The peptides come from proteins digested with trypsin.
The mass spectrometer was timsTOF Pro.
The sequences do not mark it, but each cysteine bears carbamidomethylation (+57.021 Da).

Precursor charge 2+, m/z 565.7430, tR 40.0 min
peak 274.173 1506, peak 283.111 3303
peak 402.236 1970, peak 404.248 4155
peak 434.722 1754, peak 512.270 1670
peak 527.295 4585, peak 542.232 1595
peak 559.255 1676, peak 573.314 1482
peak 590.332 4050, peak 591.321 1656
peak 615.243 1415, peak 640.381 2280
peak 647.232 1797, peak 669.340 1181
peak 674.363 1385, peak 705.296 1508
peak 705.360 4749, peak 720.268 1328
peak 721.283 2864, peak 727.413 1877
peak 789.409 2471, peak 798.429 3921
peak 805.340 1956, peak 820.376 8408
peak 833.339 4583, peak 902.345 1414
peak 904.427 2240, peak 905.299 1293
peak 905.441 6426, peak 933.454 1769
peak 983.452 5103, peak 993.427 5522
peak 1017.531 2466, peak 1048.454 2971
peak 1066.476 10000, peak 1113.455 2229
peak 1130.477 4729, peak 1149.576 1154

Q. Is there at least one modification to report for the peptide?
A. Yes, it bears oxidation on M1.

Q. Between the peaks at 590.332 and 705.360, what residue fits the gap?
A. It works out to 115.028, which fits aspartate (D) (residue mass 115.027).

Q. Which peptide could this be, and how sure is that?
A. {"M(ox)YDDWGLSK": "99%"}

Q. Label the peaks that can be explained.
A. 283.111 = a2, 404.248 = y4, 590.332 = y5, 705.360 = y6, 720.268 = b6-CH4SO, 983.452 = y8

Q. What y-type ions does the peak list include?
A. y4, y5, y6 and y8.